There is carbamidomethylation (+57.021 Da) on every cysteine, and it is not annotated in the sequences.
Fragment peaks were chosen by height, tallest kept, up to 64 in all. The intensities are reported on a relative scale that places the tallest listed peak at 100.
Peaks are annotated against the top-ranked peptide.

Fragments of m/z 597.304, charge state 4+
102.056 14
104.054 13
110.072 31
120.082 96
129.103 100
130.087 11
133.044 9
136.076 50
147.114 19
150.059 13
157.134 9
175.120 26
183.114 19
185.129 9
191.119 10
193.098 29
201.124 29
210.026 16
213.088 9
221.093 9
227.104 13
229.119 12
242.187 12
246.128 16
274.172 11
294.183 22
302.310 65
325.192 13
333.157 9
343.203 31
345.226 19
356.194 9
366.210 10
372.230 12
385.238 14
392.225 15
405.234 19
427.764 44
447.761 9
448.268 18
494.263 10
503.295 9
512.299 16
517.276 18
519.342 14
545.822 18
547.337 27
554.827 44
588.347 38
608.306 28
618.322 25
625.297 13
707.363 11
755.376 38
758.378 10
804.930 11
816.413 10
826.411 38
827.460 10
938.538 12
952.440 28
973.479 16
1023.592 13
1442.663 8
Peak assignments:
y1	147.11
y2	294.18
y4	494.26
y5	608.31
y6	755.38
y7	826.41
y8	973.48
y12	1442.66
b3	448.27
b4	547.34
b4^2	274.17
b12^2	707.36
b14^2	816.41
y1-H2O	129.10
y1-NH3	130.09
a4	519.34
int(AFN)	333.16
immonium E	102.06
immonium F	120.08
immonium Y	136.08
Peptide call: RYKVPDGKPENEFAFNAEFK [very strong, 99%]
Mods: none
Molecular formula: C110H160N28O32
Intensity explained: 40%
Bonds covered: 10 of 19
Protein: Inorganic pyrophosphatase (PPA1, P37980)
Protein's organism: Bos taurus
Measured neutral mass: 2385.187 Da
Residues whose order the peaks leave open: R1-K3, P5-K8, P9-E12, A17-E18

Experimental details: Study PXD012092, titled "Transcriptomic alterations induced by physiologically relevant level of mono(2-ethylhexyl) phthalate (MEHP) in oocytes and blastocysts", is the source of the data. This one is from Bos taurus. The peptides come from proteins digested with trypsin. Acquisition instrument: Q Exactive.